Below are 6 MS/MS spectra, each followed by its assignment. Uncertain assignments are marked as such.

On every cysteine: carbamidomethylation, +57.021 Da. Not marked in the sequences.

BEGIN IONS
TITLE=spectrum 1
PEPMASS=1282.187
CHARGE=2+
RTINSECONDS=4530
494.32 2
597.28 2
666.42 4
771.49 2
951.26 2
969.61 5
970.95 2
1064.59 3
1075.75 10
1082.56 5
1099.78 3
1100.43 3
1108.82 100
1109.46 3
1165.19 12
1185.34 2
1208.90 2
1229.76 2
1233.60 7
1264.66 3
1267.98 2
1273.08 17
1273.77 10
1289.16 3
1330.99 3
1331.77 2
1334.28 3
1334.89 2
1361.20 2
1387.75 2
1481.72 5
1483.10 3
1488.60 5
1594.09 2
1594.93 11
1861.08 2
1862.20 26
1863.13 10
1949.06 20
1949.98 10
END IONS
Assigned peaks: y4 at 494.32; y9 at 1075.75; y11 +GT at 1233.60; y12 +T at 1334.89; y13 +F at 1481.72; y14 +I at 1594.93; y17 +PGI at 1862.20; y18 +S at 1949.06; y21++ +PGI at 1108.82; y22++ +I at 1165.19; b10 at 969.61; b11 +I at 1082.56; b12 +F at 1229.76; b13 +T at 1330.99; b14 +G at 1387.75; b15 +T at 1488.60; y21-H2O++ at 1099.78; b6-H2O at 597.28; b11-H2O at 1064.59; a8 at 771.49; prec-H2O++ at 1273.08; y17 iso1 at 1863.13; y18 iso1 at 1949.98
Top candidate: FSIPGISPGIIFTGTPLEIEFAEK
Probability correct: 99%
PTMs: none
Chemical formula: C122H187N25O35
Matched intensity: 84%
Measured neutral mass: 2562.359 Da

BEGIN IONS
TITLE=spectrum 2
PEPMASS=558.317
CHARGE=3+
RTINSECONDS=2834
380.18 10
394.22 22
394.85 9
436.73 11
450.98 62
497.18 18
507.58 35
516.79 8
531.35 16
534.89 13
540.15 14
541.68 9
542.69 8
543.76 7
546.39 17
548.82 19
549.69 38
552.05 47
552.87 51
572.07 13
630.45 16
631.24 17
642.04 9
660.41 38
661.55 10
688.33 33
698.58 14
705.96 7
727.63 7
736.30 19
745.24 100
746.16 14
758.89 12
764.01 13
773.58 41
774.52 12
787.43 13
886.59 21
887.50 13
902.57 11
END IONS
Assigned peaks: y5 at 531.35; y6 +E at 660.41; y7 +L at 773.58; y8 +L at 886.59; y11++ +HHV at 630.45; y13++ +ND at 745.24; b6 at 688.33; b7 +V at 787.43; b7++ at 394.22; b8++ +L at 450.98; b9++ +L at 507.58; b10++ +E at 572.07; b14++ at 764.01; b12-H2O++ at 642.04; b13-H2O++ at 698.58; y6 iso1 at 661.55; y7 iso1 at 774.52; y8 iso1 at 887.50
Top candidate: ALNDHHVLLEGTLLK
Probability correct: 99%
PTMs: none
Chemical formula: C75H125N21O22
Matched intensity: 57%
Measured neutral mass: 1671.929 Da

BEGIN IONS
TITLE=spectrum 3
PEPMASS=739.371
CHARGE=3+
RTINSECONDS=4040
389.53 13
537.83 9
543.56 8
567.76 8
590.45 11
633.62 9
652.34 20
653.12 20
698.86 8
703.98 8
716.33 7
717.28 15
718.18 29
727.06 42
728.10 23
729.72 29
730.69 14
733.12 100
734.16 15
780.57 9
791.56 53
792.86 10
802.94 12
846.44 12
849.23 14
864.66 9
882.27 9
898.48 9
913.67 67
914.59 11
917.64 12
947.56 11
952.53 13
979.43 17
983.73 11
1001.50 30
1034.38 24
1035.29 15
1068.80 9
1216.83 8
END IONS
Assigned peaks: y6 at 780.57; b9++ at 543.56; b11++ +FA at 653.12; b12++ +M at 718.18; b13++ +F at 791.56; b14++ +D at 849.23; b15++ +E at 913.67; prec-H2O+++ at 733.12
Top candidate: RRGPIETYLFAMFDENQK picked at isotope +1
Probability correct: 70%
Measured neutral mass: 2215.091 Da (M+1 peak)

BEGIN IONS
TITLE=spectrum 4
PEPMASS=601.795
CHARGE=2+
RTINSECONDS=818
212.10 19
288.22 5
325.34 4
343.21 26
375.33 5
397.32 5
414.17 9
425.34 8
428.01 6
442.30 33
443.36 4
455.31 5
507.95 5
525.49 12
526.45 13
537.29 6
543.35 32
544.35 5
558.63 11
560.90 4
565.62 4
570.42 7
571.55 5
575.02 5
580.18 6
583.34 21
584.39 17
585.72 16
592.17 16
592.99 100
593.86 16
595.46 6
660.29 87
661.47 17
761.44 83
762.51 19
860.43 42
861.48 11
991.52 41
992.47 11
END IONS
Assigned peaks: y7 at 660.29; y8 +T at 761.44; y9 +V at 860.43; y10 +M at 991.52; b2 +PN at 212.10; b3 +M at 343.21; b4 +V at 442.30; b5 +T at 543.35; y3-NH3 at 288.22; b4-NH3 at 425.34; a4 at 414.17; prec-H2O++ at 592.99; b4 iso1 at 443.36; b5 iso1 at 544.35; y7 iso1 at 661.47; y8 iso1 at 762.51; y9 iso1 at 861.48; y10 iso1 at 992.47
Top candidate: PNMVTPGSNSAK
Probability correct: 90%
PTMs: none
Chemical formula: C49H83N15O18S
Matched intensity: 74%
Measured neutral mass: 1201.575 Da

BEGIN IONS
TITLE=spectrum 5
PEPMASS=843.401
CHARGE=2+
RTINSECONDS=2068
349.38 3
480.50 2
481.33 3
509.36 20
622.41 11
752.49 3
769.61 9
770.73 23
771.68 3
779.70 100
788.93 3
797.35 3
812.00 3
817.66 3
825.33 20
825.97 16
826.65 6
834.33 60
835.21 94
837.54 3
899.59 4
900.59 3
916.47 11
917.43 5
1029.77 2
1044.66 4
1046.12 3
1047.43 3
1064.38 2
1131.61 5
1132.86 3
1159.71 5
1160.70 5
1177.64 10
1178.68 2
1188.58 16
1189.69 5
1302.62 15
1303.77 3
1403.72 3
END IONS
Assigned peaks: y3 +TTK at 349.38; y4 +C at 509.36; y5 +I at 622.41; y6 +F at 769.61; y7 +F at 916.47; y8 +Q at 1044.66; y9 +S at 1131.61; y10 +G at 1188.58; y11 +N at 1302.62; y12 +T at 1403.72; y14++ +PG at 779.70; b11 at 1064.38; b12 +I at 1177.64; b6-NH3 at 481.33; b11-NH3 at 1047.43; b12-H2O at 1159.71; b12-NH3 at 1160.70; y14-H2O++ or b9 at 770.73; prec-H2O++ at 834.33; b12 iso1 at 1178.68; y10 iso1 at 1189.69; y11 iso1 at 1303.77
Top candidate: AGPGTNGSQFFICTTK
Probability correct: 99%
PTMs: only the fixed ones
Chemical formula: C73H112N20O24S
Matched intensity: 64%
Measured neutral mass: 1684.787 Da

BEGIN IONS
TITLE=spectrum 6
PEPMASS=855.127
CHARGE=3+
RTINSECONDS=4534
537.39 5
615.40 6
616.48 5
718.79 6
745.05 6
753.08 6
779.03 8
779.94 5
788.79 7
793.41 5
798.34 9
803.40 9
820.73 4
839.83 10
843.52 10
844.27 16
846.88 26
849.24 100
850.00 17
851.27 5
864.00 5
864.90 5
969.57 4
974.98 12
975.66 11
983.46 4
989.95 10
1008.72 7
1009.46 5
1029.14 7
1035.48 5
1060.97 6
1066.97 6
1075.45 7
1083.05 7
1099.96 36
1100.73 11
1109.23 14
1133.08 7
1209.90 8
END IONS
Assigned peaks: y14++ at 798.34; y18++ at 974.98; b10 at 969.57; b15++ at 745.05; b21-H2O++ or y21-H2O++ at 1099.96; prec-H2O+++ at 849.24
Top candidate: FSIPGISPGIIFTGTPLEIEFAEK
Probability correct: 60%
Measured neutral mass: 2562.359 Da

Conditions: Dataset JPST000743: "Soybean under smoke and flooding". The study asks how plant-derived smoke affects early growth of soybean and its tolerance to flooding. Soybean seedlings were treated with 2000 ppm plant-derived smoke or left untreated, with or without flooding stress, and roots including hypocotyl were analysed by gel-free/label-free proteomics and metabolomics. The peptides result from digestion with trypsin. Tandem mass spectra were obtained on LTQ Orbitrap. Low-resolution MS/MS; allow 0.5 m/z on fragment masses.